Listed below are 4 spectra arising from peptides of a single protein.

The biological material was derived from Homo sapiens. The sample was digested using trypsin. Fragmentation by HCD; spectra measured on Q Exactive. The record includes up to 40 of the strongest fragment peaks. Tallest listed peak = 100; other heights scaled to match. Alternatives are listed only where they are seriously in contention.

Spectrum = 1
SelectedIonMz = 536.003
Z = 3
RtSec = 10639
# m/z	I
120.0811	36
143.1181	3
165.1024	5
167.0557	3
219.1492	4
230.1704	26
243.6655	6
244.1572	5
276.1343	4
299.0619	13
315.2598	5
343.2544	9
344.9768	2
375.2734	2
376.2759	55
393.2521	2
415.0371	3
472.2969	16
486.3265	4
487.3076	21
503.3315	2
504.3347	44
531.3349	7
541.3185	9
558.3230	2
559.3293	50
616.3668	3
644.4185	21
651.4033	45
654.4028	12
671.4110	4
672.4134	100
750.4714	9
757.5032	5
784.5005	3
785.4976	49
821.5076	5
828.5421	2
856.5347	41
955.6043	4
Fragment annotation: 120.0811 (imm(F)), 230.1704 (tag ion), 244.1572 (y2-NH3^2+), 276.1343 (internal FQ), 315.2598 (a1), 343.2544 (b1), 376.2759 (y1), 472.2969 (b2), 486.3265 (y2-H2O), 487.3076 (y2-NH3), 504.3347 (y2), 531.3349 (a3), 541.3185 (b3-H2O), 559.3293 (b3), 644.4185 (a4), 651.4033 (y3), 654.4028 (b4-H2O), 672.4134 (b4), 750.4714 (y4), 757.5032 (a5), 785.4976 (b5), 821.5076 (y5), 828.5421 (a6), 856.5347 (b6), 955.6043 (b7)
Candidate peptides:
1) [+229.1629]-IESLIAVFQK[+229.1629], probability 99%

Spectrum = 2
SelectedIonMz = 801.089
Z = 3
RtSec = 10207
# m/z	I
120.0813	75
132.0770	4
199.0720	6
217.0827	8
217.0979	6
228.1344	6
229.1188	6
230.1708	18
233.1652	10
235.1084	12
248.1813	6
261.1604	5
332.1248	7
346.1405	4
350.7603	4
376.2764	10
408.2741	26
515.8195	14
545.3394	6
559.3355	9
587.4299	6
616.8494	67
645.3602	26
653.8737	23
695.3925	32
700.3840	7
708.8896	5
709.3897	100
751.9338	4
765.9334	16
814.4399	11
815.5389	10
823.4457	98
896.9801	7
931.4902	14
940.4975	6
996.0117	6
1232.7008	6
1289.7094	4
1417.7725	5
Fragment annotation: 120.0813 (imm(F)), 199.0720 (internal DT-H2O), 217.0827 (internal DT), 217.0979 (internal FS-H2O), 228.1344 (y2-H2O), 229.1188 (y2-NH3), 230.1708 (tag ion), 233.1652 (internal FL-CO), 235.1084 (internal FS), 261.1604 (internal FL), 350.7603 (b2^2+), 408.2741 (b3^2+), 515.8195 (b5^2+), 559.3355 (b6^2+), 587.4299 (b1), 616.8494 (b7^2+), 645.3602 (b8^2+), 700.3840 (b9-H2O^2+), 709.3897 (b9^2+), 765.9334 (b10^2+), 814.4399 (b11-H2O^2+), 815.5389 (b3), 823.4457 (b11^2+), 896.9801 (b12^2+), 931.4902 (b13-H2O^2+), 940.4975 (b13^2+), 996.0117 (b14-H2O^2+), 1232.7008 (b7), 1289.7094 (b8), 1417.7725 (b9)
Candidate peptides:
1) [+229.1629]-K[+229.1629]LDTNSDGQLDFSEFLN, probability 90%

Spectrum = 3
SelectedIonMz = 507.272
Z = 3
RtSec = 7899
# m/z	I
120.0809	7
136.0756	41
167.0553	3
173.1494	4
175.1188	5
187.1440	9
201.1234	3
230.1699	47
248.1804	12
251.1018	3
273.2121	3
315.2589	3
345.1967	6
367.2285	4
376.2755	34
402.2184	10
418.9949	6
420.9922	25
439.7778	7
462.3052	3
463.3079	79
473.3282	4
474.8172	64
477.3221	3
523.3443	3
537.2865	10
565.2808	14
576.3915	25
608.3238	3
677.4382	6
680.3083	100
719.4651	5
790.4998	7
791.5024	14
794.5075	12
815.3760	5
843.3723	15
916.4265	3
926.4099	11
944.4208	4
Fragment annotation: 136.0756 (imm(Y)), 201.1234 (internal LS), 230.1699 (tag ion), 345.1967 (b1), 376.2755 (y1), 402.2184 (b2), 463.3079 (y2), 537.2865 (a3), 565.2808 (b3), 576.3915 (y3), 677.4382 (y4), 680.3083 (b4), 815.3760 (a5), 843.3723 (b5), 916.4265 (a6), 926.4099 (b6-H2O), 944.4208 (b6)
Candidate peptides:
1) [+229.1629]-DGYN[+0.9840]YTLSK[+229.1629], probability 99%

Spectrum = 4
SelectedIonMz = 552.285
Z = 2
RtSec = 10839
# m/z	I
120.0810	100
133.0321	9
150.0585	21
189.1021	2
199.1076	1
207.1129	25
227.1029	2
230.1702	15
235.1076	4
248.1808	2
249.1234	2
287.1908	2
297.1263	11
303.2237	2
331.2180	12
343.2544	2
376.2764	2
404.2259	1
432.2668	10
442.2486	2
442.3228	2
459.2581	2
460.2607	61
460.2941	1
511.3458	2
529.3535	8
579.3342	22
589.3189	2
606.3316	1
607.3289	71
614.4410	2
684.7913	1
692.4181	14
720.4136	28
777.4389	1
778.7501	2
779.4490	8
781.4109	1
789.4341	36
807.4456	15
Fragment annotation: 120.0810 (imm(F)), 150.0585 (y1), 207.1129 (internal SF-CO), 230.1702 (tag ion), 235.1076 (internal SF), 297.1263 (y2), 303.2237 (a1), 331.2180 (b1), 432.2668 (a2), 442.2486 (b2-H2O), 460.2607 (b2), 579.3342 (a3), 589.3189 (b3-H2O), 607.3289 (b3), 692.4181 (a4), 720.4136 (b4), 779.4490 (a5), 789.4341 (b5-H2O), 807.4456 (b5)
Candidate peptides:
1) [+229.1629]-TEFLSFM, probability 99%

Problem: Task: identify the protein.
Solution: Protein S100-A11 (S100A11, P31949).

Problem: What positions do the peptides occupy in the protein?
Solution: IESLIAVFQK (14-23), DGYNYTLSK (28-36), TEFLSFM (37-43), KLDTNSDGQLDFSEFLN (66-82).

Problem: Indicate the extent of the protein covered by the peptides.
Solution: 43 of 105 residues (41%).